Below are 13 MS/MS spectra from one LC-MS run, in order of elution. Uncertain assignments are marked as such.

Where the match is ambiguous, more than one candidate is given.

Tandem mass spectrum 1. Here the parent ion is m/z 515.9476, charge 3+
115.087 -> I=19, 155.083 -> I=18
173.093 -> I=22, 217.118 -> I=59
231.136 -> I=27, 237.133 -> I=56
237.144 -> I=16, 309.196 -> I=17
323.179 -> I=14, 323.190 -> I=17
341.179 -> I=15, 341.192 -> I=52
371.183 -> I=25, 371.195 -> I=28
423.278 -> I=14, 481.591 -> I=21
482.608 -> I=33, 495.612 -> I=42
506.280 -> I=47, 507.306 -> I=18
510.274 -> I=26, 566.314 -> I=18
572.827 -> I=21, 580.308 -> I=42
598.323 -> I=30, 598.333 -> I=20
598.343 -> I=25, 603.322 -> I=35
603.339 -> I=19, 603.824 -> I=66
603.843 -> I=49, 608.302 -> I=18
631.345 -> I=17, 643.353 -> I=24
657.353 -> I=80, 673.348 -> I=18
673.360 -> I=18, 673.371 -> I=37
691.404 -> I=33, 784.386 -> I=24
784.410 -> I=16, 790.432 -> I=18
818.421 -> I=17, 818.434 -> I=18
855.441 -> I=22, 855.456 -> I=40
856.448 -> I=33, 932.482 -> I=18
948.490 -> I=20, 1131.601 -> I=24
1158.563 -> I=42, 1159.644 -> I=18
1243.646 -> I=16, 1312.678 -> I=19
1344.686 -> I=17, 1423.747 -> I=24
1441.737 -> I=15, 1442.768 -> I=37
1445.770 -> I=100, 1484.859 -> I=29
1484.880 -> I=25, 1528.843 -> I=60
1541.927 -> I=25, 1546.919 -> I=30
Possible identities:
1. SPRPPRAGEARPGPT | 0.98
Labelled peaks: 217.118: y2 | 341.192: b3 | 506.280: y10++ | 580.308: y6-H2O | 603.322: y12++ | 691.404: b6 | 371.195: y4 | 510.274: b10++ | 784.386: y8 | 855.441: y9 | 948.490: b9 | 598.333: y6 | 1312.678: b13-NH3 | 1344.686: y13-NH3 | 1441.737: y14-NH3 | 323.179: b3-H2O

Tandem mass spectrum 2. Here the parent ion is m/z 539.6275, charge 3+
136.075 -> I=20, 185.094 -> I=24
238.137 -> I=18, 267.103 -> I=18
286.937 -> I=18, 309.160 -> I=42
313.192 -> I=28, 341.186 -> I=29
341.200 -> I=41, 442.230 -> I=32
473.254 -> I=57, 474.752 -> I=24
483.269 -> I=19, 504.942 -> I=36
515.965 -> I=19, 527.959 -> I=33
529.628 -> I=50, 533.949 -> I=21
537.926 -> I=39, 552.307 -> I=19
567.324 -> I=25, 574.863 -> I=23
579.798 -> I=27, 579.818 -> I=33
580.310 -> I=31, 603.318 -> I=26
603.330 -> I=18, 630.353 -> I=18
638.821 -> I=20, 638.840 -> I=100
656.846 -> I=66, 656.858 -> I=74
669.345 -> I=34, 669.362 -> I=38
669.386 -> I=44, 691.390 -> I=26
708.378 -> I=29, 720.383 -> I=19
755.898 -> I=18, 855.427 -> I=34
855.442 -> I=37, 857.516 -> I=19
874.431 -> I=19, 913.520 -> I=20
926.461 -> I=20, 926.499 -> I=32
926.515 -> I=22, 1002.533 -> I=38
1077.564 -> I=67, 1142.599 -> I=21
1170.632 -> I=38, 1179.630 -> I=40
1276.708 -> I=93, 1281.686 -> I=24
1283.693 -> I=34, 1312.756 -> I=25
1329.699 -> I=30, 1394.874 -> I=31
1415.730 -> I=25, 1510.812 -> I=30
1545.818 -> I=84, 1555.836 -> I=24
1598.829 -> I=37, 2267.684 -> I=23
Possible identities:
1. SPRPPRAGEARPGPTA | 0.99
Labelled peaks: 638.840: y13++ | 1276.708: y13 | 656.846: b13-NH3++ | 341.200: b3 | 1179.630: y12 | 669.362: y7 | 1002.533: b10-NH3 | 855.427: y9 | 579.818: b11-NH3++ | 442.230: y5 | 580.310: y6-H2O | 1329.699: b13 | 1510.812: b15-NH3 | 708.378: y14-NH3++ | 313.192: a3 | 691.390: b6 | 1415.730: y14-NH3 | 185.094: b2 | 474.752: b9++ | 533.949: precursor-NH3+++ | 926.461: y10 | 755.898: b15-NH3++

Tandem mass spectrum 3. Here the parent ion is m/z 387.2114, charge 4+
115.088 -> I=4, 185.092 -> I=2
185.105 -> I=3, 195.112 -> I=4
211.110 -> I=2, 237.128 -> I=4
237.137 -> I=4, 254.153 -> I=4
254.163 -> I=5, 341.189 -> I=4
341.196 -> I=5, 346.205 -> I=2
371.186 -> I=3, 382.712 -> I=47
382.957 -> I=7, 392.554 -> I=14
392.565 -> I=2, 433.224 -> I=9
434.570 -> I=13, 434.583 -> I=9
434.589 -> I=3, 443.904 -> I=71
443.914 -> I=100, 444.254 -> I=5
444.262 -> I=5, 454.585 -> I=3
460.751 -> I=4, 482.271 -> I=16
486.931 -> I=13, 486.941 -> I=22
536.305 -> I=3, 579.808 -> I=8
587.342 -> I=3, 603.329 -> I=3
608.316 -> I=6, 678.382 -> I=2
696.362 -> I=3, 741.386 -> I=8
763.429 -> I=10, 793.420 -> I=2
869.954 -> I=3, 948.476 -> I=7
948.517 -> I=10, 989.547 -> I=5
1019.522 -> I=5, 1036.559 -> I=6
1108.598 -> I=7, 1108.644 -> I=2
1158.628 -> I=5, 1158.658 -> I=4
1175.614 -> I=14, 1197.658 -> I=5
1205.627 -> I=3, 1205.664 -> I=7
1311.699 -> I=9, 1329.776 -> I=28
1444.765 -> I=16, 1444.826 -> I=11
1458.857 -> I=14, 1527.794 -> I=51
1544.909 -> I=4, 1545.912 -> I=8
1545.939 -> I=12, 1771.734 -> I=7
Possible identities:
1. SPRPPRAGEARPGPT | 0.85
2. something else | 0.15
Labelled peaks: 443.914: b13+++ | 382.712: precursor-H2O++++ | 392.554: b11+++ | 1175.614: b11 | 486.931: y14+++ | 948.517: b9 | 1311.699: b13-H2O | 579.808: b11-NH3++ | 382.957: precursor-NH3++++ | 1108.598: y11 | 608.316: int PPRAGE | 444.254: b13+++ 13C | 1019.522: b10 | 1158.628: b11-NH3 | 341.196: b3 | 341.189: y13++++ | 371.186: y4 | 1205.627: y12 | 603.329: y12++ | 454.585: y13+++ | 211.110: b4-NH3++ | 346.205: b6++ | 185.092: b2

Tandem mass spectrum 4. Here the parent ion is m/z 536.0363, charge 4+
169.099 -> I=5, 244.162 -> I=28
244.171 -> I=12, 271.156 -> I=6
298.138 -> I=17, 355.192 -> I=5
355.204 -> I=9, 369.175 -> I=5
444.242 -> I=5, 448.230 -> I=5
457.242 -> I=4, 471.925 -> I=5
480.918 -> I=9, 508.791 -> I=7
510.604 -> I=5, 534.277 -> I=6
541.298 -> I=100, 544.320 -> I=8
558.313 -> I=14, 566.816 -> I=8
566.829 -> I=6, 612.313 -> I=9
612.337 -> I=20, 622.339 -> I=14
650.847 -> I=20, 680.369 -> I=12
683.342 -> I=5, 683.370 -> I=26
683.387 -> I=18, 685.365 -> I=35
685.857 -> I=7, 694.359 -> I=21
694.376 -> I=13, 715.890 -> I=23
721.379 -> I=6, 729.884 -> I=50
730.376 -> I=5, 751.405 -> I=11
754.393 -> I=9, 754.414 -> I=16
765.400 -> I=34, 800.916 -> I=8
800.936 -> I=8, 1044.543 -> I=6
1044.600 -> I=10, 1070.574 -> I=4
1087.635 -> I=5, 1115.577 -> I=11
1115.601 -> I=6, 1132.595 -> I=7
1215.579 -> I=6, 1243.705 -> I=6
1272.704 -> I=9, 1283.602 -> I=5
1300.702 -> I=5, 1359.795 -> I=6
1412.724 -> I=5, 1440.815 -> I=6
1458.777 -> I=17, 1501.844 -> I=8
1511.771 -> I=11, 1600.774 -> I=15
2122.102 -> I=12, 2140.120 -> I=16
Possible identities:
1. GPPRPSRGPAAAQGSAAAPAEPK | 0.90
Labelled peaks: 541.298: y5 | 729.884: b16++ | 685.365: b15-H2O++ | 765.400: b17++ | 244.162: y2 | 683.370: y7 | 694.359: b15++ | 612.337: y6 | 650.847: b14++ | 298.138: int PAE | 1458.777: b16 | 754.414: y8 | 1600.774: b18 | 558.313: b12++ | 622.339: b13++ | 1511.771: b17-H2O | 1272.704: a14 | 800.916: b18++ | 685.857: b15-NH3++ | 1243.705: b13 | 271.156: y5++ | 1044.543: b11 | 721.379: b16-NH3++ | 534.277: b18+++ | 1115.601: b12 | 510.604: b17+++ | 730.376: b16++ 13C | 355.192: y3-H2O | 444.242: y4 | 169.099: int PA | 369.175: int APAE | 1300.702: b14

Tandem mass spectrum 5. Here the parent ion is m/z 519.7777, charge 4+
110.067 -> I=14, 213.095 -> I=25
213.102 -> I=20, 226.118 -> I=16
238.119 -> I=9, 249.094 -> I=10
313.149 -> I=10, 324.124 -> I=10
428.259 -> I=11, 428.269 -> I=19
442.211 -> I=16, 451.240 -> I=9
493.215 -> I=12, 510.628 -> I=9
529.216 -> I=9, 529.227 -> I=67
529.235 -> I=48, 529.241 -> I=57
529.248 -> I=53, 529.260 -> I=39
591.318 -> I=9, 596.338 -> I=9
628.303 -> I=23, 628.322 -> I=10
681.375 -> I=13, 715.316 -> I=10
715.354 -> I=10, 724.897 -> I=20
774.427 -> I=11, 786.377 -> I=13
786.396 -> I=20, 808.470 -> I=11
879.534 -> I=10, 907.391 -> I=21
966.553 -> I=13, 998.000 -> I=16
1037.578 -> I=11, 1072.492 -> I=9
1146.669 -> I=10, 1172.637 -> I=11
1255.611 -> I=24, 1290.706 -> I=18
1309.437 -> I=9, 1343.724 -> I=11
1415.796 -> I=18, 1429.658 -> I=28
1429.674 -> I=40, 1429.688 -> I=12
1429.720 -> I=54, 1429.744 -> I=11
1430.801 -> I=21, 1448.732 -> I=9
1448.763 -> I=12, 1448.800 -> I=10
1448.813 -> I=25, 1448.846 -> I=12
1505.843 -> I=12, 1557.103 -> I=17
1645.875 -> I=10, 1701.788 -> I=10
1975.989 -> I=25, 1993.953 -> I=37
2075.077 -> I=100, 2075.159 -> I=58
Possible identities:
1. VPQSPKAGKPSAAAASVSTQHG | 0.90
Labelled peaks: 529.235: y5 | 213.095: y2 | 628.303: y6 | 1430.801: b16-H2O | 724.897: b16++ | 1290.706: b14 | 442.211: y4 | 681.375: b15++ | 786.377: y8 | 774.427: b17++ | 1343.724: b15-H2O | 1448.800: b16 | 715.354: y7 | 324.124: y3-NH3

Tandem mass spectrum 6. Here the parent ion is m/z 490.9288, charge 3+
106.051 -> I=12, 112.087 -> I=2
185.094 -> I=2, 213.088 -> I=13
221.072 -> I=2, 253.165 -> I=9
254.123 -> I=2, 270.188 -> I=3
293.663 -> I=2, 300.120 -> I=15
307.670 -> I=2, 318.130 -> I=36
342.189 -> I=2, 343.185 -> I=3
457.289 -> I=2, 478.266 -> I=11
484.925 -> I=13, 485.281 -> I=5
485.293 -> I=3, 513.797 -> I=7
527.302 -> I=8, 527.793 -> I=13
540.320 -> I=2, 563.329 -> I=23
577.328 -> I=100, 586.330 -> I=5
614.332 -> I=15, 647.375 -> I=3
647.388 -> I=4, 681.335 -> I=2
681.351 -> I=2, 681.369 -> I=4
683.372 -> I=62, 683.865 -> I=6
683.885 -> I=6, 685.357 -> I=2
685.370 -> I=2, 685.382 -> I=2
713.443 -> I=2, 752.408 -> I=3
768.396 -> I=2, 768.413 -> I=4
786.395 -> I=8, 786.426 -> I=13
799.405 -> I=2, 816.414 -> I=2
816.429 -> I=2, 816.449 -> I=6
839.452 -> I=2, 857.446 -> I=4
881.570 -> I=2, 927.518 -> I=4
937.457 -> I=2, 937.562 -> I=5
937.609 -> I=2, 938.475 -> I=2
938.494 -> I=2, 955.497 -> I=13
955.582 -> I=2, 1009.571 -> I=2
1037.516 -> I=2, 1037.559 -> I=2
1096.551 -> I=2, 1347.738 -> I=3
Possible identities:
1. IRSQEAGGRVVPDS | 0.99
Labelled peaks: 577.328: b11++ | 683.372: b13++ | 318.130: y3 | 300.120: y3-H2O | 614.332: b5 | 484.925: precursor-H2O+++ | 955.497: b9 | 213.088: int PD | 527.793: b10++ | 106.051: y1 | 478.266: b9++ | 253.165: b2-NH3 | 786.395: y8 | 683.885: b13++ 13C | 683.865: b13++ 13C | 586.330: a5 | 485.281: b4 | 857.446: y9 | 927.518: a9 | 270.188: b2 | 1347.738: b13-H2O | 343.185: b6++ | 457.289: a4 | 185.094: int PD-CO | 768.396: y8-H2O | 938.475: b9-NH3 | 342.189: int AGGR | 839.452: y9-H2O | 307.670: b5++ | 799.405: b8 | 1096.551: y11-H2O | 685.357: b6 | 1037.559: b10-NH3 | 112.087: immonium R-NH3 | 221.072: y2

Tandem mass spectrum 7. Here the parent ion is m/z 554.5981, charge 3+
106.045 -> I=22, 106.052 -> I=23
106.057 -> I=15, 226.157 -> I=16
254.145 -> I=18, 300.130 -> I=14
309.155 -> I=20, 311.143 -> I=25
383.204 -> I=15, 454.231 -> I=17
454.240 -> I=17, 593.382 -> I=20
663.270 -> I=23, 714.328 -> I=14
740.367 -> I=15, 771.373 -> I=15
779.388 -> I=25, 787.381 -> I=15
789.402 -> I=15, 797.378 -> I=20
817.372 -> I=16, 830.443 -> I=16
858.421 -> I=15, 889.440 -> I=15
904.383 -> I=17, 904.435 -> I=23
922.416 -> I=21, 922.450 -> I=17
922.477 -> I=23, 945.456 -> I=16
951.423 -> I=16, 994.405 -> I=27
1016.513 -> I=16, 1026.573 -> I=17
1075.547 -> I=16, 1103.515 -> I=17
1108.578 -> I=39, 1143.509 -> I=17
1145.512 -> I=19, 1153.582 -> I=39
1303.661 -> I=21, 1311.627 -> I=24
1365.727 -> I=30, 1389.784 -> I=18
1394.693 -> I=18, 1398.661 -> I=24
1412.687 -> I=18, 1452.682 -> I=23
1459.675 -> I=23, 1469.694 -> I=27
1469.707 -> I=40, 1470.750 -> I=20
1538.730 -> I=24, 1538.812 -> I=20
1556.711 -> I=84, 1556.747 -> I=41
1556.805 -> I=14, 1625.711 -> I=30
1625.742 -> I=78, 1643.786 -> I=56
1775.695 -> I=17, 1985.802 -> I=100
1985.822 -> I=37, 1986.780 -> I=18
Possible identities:
1. APGVEASGAGEARASTGSS | 0.90
Labelled peaks: 1556.747: b18 | 1153.582: b13 | 1469.694: b17 | 779.388: b10-H2O | 1538.730: b18-H2O | 1311.627: b15 | 904.435: y10-H2O | 1452.682: b17-NH3 | 106.052: y1 | 922.416: y10 | 797.378: b10 | 1412.687: b16 | 1394.693: b16-H2O | 454.231: b5 | 787.381: y18-NH3++ | 740.367: b9

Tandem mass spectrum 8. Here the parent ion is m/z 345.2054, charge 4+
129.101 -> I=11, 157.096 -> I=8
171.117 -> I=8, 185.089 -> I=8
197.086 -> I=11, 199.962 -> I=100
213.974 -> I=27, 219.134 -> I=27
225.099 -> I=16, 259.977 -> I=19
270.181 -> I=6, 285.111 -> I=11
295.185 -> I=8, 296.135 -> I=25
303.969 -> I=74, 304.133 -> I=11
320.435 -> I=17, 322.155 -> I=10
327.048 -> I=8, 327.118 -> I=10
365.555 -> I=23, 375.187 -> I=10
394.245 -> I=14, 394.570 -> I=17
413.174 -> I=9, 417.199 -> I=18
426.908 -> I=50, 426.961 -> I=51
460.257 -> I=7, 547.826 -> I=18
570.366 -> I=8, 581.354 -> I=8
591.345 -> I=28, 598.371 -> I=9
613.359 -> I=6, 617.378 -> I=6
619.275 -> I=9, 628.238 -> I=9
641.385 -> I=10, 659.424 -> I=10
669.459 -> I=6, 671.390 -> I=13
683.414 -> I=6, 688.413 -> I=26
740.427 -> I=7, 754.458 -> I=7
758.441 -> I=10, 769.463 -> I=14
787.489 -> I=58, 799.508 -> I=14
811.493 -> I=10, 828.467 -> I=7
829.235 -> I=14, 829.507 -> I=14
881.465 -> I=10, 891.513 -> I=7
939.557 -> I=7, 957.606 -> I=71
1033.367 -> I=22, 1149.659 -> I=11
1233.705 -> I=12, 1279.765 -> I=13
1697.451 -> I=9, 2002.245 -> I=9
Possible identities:
1. VPSHAVVARTVGGK | 0.99
Labelled peaks: 957.606: y10 | 787.489: y8 | 426.908: y13+++ | 591.345: b6 | 688.413: y7 | 296.135: int SHA | 365.555: y11+++ | 547.826: y11++ | 394.570: y12+++ | 320.435: y13++++ | 769.463: y8-H2O | 394.245: y8++ | 671.390: y7-NH3 | 129.101: y1-H2O | 322.155: int PSH | 939.557: y10-H2O | 617.378: y6 | 270.181: int AVV

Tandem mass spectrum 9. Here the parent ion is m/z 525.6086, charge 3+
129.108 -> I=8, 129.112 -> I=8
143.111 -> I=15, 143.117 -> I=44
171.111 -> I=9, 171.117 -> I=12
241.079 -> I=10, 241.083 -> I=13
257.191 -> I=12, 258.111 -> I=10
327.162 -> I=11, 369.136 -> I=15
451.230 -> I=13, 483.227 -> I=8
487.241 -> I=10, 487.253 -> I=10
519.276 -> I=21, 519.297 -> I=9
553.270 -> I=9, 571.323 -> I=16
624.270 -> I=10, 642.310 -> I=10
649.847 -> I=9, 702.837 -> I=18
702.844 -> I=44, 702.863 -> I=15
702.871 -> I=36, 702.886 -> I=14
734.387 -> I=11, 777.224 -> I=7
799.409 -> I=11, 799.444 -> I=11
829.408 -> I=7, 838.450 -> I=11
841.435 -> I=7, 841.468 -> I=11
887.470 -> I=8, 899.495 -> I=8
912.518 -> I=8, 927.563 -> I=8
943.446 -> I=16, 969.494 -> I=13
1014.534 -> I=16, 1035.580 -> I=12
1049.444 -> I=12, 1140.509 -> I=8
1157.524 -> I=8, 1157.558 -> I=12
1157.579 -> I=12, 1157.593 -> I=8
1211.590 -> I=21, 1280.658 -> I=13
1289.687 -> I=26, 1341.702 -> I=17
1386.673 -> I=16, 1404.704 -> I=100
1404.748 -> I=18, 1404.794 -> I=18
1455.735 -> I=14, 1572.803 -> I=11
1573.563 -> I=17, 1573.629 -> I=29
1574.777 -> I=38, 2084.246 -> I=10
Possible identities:
1. AVDATRGAVQSGVDKT | 0.90
Labelled peaks: 1404.704: y14 | 143.117: a2 | 1289.687: y13 | 519.276: y5 | 1386.673: y14-H2O | 702.863: y14++ | 1455.735: b15 | 969.494: b10 | 841.468: b9 | 327.162: b7-H2O++ | 734.387: y7 | 171.111: b2 | 129.112: immonium R | 887.470: y9-NH3

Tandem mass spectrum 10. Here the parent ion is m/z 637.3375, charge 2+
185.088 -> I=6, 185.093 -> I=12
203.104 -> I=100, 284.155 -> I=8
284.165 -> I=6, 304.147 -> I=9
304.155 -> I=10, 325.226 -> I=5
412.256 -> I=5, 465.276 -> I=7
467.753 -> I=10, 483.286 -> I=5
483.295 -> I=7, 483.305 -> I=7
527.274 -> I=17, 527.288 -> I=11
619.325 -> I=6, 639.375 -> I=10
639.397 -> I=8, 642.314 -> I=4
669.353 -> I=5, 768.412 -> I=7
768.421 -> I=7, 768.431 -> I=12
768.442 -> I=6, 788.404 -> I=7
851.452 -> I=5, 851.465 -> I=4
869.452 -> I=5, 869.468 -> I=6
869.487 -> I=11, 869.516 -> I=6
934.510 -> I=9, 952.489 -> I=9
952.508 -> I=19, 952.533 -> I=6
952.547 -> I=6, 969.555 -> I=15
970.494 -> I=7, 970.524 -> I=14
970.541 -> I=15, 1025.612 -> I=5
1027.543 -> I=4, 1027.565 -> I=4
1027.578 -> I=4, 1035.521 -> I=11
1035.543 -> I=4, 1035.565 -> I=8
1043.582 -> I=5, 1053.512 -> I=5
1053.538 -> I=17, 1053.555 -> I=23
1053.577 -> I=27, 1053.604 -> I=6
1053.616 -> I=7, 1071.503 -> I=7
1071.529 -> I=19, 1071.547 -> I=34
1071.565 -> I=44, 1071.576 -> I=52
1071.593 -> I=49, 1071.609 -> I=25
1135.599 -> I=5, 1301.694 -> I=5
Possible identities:
1. SPVKAGVETTTPS | 0.99
Labelled peaks: 203.104: y2 | 1071.565: b11 | 1053.555: b11-H2O | 952.508: b10-H2O | 970.524: b10 | 185.093: b2 | 527.288: b11-H2O++ | 639.375: b7 | 304.147: y3 | 768.421: b8 | 465.276: b5-H2O | 483.295: b5 | 284.165: b3 | 869.468: b9 | 412.256: b4 | 1043.582: a11 | 325.226: int PVK | 851.465: b9-H2O

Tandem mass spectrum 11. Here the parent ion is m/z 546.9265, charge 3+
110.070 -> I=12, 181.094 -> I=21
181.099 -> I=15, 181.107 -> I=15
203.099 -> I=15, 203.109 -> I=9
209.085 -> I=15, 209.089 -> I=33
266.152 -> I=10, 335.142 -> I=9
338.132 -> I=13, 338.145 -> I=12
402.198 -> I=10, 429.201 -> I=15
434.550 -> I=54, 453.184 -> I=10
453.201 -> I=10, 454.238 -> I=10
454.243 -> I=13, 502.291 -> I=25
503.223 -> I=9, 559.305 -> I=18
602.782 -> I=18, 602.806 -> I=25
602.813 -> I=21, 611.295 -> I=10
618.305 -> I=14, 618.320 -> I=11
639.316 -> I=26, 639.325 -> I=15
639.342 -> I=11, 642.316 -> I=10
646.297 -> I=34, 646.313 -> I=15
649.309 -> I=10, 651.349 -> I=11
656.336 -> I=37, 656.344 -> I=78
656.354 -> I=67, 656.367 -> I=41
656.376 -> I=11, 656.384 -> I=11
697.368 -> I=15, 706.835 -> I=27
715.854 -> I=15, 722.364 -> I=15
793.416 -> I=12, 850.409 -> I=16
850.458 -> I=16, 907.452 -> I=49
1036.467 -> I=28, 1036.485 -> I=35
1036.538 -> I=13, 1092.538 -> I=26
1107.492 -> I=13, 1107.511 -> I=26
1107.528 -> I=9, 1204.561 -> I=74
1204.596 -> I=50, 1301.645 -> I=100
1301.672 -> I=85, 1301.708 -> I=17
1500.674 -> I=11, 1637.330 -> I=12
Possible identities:
1. [-17.0265]-QPEPPAEGGHPGAAQRG | 0.99
Labelled peaks: 1301.645: y14 | 656.344: y7 | 434.550: y14+++ | 1204.596: y13 | 907.452: y10 | 1036.485: y11 | 209.089: b2 | 706.835: y15-H2O++ | 502.291: y5 | 602.806: y13++ | 559.305: y6 | 850.409: y9 | 715.854: y15++ | 181.099: a2 | 639.325: y7-NH3 | 338.132: b3 | 793.416: y8 | 110.070: immonium H | 651.349: y14++ | 266.152: int PPA | 454.238: y10++ | 642.316: y14-H2O++ | 1107.528: y12

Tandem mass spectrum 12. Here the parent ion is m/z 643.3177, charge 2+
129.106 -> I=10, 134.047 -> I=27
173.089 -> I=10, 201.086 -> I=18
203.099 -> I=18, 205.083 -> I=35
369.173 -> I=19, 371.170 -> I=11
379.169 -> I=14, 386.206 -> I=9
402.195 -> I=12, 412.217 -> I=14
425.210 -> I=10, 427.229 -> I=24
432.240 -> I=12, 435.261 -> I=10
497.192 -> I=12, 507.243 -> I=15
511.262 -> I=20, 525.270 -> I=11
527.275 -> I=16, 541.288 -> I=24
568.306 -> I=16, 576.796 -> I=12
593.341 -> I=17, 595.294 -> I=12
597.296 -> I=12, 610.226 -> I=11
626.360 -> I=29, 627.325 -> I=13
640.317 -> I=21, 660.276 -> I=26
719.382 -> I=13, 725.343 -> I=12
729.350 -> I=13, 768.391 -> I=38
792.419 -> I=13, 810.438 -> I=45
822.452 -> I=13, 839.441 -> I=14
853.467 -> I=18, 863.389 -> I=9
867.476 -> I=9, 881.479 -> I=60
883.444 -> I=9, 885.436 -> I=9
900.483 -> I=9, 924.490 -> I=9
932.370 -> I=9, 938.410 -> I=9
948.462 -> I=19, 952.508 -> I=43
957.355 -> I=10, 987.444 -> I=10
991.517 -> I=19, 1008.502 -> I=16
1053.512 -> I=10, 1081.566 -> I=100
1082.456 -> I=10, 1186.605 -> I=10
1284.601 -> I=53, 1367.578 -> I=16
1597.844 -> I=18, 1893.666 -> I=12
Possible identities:
1. VDVKPSPSAAEAD | 0.95
Labelled peaks: 1081.566: b11 | 881.479: b9 | 810.438: b8 | 952.508: b10 | 205.083: y2 | 626.360: b6 | 134.047: y1 | 660.276: y7 | 541.288: b11++ | 511.262: int PSPSAA | 201.086: int AE | 527.275: y11-H2O++ | 568.306: b12-NH3++ | 792.419: b8-H2O | 576.796: b12++ | 432.240: b9-H2O++ | 1186.605: y12 | 1053.512: y11-H2O

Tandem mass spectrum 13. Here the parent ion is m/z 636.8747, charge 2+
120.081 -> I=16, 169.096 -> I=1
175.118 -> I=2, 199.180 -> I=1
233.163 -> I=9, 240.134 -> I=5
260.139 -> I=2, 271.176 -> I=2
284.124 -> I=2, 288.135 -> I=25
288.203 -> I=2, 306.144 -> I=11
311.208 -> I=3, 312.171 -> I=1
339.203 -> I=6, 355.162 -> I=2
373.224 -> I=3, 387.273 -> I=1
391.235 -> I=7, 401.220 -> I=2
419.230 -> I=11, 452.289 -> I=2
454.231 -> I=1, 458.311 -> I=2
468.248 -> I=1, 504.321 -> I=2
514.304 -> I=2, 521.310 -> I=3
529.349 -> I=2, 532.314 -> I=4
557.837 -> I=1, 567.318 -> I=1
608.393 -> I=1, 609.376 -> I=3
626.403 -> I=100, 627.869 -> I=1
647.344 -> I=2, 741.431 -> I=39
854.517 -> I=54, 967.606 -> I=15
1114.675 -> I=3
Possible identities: not identified

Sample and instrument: Organism of origin: Homo sapiens. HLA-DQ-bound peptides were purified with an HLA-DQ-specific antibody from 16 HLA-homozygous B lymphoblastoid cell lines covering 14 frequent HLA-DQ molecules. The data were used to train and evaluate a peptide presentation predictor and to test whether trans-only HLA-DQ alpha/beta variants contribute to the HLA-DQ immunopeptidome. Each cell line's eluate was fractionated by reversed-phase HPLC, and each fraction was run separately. The peptides were analyzed without enzymatic digestion. Analysis was carried out on TripleTOF 5600.